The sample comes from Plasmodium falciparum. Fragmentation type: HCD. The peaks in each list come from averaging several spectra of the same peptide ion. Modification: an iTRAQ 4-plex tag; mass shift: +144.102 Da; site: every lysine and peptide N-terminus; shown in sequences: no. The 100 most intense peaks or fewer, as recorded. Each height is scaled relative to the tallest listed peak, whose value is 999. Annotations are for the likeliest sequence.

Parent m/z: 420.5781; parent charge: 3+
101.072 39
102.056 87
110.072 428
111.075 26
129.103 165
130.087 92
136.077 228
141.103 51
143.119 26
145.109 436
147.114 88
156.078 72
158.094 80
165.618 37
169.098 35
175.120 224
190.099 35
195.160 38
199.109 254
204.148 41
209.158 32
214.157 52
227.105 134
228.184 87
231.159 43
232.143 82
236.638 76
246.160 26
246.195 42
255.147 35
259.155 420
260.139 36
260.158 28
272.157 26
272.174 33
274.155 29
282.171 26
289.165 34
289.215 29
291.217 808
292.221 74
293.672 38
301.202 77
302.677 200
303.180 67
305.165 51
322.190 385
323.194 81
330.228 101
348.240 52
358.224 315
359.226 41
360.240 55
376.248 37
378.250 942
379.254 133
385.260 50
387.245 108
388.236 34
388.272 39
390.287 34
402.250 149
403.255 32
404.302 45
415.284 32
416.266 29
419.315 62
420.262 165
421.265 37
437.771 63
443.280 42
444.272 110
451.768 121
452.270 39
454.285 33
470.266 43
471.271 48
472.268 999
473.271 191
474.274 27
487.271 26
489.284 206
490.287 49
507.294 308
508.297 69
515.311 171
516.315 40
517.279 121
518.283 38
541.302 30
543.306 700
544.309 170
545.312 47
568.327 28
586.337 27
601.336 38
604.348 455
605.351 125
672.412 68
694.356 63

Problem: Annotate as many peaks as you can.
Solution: 102.056 imm E, 145.109 cleaved tag, 199.109 int(PE-CO), 227.105 int(PE), 231.159 a1, 259.155 b1, 260.158 b1 M+1, 291.217 y1, 292.221 y1 M+1, 293.672 y4-H2O++, 302.677 y4++, 303.180 y4++ M+1, 330.228 a2, 358.224 b2, 359.226 b2 M+1, 360.240 y2-H2O, 378.250 y2, 379.254 y2 M+1, 444.272 a3, 472.268 b3, 473.271 b3 M+1, 474.274 b3 M+2, 489.284 y3-H2O, 490.287 y3-H2O M+1, 507.294 y3, 508.297 y3 M+1, 515.311 a4, 516.315 a4 M+1, 543.306 b4, 544.309 b4 M+1, 545.312 b4 M+2, 586.337 y4-H2O, 604.348 y4, 605.351 y4 M+1

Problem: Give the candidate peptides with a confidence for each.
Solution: NVNALPESK [near certain]

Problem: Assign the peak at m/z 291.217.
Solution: Peak at m/z 291.217, assigned y1: the last residue (K), charge 1+.